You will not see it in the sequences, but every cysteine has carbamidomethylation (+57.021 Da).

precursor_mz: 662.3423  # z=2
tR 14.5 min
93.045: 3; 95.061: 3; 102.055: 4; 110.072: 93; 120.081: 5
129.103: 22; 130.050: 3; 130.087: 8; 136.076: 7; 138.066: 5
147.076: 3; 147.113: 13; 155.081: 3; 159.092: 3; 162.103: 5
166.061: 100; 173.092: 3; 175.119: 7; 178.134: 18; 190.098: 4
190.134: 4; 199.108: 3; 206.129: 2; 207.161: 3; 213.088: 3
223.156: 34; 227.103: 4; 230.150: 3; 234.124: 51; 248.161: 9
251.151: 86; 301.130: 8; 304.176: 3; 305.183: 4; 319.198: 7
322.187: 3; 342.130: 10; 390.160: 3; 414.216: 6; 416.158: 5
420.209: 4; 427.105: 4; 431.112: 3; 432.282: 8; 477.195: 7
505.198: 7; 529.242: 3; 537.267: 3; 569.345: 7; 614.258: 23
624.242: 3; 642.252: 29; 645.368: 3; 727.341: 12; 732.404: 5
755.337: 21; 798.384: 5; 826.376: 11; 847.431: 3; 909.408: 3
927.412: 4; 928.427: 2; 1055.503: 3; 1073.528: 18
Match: IHPEDYHLATK
Confidence in the match: 99%
Modified residues: none
Formula: C60H90N16O18
Calculated monoisotopic mass: 1322.6619 Da
Intensity explained: 58%
Bond coverage: 8 of 10
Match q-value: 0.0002
Source protein: Transcription elongation factor SPT6 (SPT6, P23615)
Measured neutral mass: 1322.670 Da
Order not shown by the fragments: I1-H2, P3-E4
Peak annotations: 147.113 [y1] | 248.161 [y2] | 319.198 [y3] | 432.282 [y4] | 569.345 [y5] | 732.404 [y6] | 847.431 [y7] | 1073.528 [y9] | 537.267 [y9^2] | 251.151 [b2] | 755.337 [b6] | 129.103 [y1-H2O] | 130.087 [y1-NH3] | 230.150 [y2-H2O] | 223.156 [a2] | 727.341 [a6] | 155.081 [AT-H2O internal] | 173.092 [AT internal] | 199.108 [PE-CO internal] | 227.103 [PE internal] | 301.130 [YH internal] | 322.187 [HLA internal] | 342.130 [PED internal] | 414.216 [YHL internal] | 416.158 [DYH internal] | 529.242 [DYHL internal] | 642.252 [PEDYH internal] | 102.055 [imm E] | 110.072 [imm H] | 136.076 [imm Y]

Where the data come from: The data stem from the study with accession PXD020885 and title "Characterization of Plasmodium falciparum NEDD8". Sample origin: Saccharomyces cerevisiae. Anti-HA immunoprecipitation from yeast lysates; eluates run briefly into a 12% SDS-PAGE gel, single band excised, reduced, alkylated and trypsin digested in-gel, C18 ZipTip desalted; LC-MS/MS on a Q Exactive HF with HCD fragmentation. The sample: strain: BY4741; material: anti-HA immunoprecipitate of cell lysate; genotype: rub1 deletion expressing HA-tagged P. falciparum NEDD8; treatment: anti-HA immunoprecipitation; medium: YPD; extract: in-gel tryptic digest. Protease for the digest: trypsin. Fragmentation: HCD; instrument: Q Exactive HF.